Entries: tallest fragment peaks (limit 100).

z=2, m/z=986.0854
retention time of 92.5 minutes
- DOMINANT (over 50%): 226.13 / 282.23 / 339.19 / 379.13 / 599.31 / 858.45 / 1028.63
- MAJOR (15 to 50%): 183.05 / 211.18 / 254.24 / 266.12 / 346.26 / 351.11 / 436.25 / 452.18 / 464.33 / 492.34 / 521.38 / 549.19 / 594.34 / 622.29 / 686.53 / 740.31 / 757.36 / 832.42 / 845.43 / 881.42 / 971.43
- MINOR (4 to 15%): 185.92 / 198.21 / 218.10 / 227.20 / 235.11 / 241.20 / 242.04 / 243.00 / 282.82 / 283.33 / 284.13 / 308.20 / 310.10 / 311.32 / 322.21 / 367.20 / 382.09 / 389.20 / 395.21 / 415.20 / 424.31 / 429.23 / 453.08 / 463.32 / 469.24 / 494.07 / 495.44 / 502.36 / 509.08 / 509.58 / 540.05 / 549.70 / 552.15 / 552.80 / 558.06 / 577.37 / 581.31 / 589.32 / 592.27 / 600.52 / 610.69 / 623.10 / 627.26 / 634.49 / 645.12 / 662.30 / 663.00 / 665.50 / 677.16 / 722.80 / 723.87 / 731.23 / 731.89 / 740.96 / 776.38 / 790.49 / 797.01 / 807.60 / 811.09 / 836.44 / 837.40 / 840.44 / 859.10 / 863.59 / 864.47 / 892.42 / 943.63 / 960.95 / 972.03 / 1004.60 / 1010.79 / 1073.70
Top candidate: PAIPLPQILGLTASPGVGAAK (firm)
Mods: none | Elemental formula: C91H155N23O25 | Precursor error: -0.1 ppm | Matched intensity: 41% | Bonds covered: 13 of 20 | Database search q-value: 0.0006 | From protein: Interferon-induced helicase C domain-containing protein 1 (Ifih1, Q8R5F7) | Measured neutral mass: 1970.156 Da | Residues the ladder does not order: P1-I3, Q7-L9, G16-V17, G18-A19, A20-K21
Marked peaks: 218.10 y2, 346.26 y4, 502.36 y6, 599.31 y7, 686.53 y8, 757.36 y9, 858.45 y10, 971.43 y11, 1028.63 y12, 740.31 y16 2+, 797.01 y17 2+, 282.23 b3, 379.13 b4, 492.34 b5, 589.32 b6, 943.63 b9, 581.31 y7-H2O, 840.44 y10-H2O, 254.24 a3, 464.33 a5

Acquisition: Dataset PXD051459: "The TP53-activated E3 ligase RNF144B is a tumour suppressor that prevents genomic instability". The sample was prepared from Mus musculus. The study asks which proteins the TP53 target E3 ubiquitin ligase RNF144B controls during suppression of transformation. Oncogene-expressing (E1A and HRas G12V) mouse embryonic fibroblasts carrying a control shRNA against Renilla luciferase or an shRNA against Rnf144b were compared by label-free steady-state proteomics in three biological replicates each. Recorded for this sample: material: oncogene-expressing (E1A, HRas G12V) mouse embryonic fibroblasts; genotype: Rnf144b knockdown (shRNA); medium: DMEM with 10% FBS. Protease: trypsin. Spectra from Orbitrap Eclipse, fragmentation method HCD. Fragment masses are of low resolution, good to about 0.5 m/z.